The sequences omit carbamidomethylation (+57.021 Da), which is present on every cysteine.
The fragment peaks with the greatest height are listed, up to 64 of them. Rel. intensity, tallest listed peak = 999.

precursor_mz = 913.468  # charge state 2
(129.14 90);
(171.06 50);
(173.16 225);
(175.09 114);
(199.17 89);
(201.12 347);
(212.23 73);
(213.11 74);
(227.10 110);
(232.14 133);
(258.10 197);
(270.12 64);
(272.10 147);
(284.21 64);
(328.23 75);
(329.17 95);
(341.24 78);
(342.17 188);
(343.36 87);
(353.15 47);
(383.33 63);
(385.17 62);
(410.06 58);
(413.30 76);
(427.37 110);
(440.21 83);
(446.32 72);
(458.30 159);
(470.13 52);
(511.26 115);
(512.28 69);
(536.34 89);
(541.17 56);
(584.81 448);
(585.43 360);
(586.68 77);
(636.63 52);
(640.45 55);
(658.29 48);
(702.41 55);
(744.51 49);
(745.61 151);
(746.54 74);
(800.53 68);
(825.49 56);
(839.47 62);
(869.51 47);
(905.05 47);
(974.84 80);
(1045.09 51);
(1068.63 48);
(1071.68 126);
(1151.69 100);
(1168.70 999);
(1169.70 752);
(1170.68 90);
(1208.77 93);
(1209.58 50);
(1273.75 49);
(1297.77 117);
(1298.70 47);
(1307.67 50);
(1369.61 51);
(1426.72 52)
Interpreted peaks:
- 175.09: y1
- 232.14: y2
- 745.61: y7
- 1071.68: y10
- 536.34: y10^2+
- 1168.70: y11
- 584.81: y11^2+
- 1297.77: y12
- 201.12: b2
- 272.10: b3
- 658.29: b7
- 328.23: y3-NH3
- 1151.69: y11-NH3
- 383.33: b4-H2O
- 440.21: b5-H2O
- 511.26: b6-H2O
- 173.16: a2
- 458.30: b5 or y4
- 746.54: y7 isotope
- 1169.70: y11 isotope
- 1298.70: y12 isotope
First choice: TVAEGAEPPNDTSVLLGR (0.99)
Mods: none | Formula: C77H128N22O29 | Calculated monoisotopic mass: 1824.9218 Da | Intensity explained: 56% | Backbone bonds with an ion: 8 of 17 | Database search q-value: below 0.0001 | Order not fixed by the main ion series: T1-V2, E4-A6, P9-D11, T12-L16

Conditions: Sample: Mycolicibacterium smegmatis. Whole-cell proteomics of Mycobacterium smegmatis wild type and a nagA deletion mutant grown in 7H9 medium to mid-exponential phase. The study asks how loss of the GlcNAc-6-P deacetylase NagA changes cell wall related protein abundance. Recorded for this sample: material: whole cells; medium: Middlebrook 7H9; time: mid-exponential phase (OD600 0.8); genotype: wild type. Protease: trypsin. Instrument: Orbitrap Fusion. Fragment masses are of low resolution, good to about 0.5 m/z.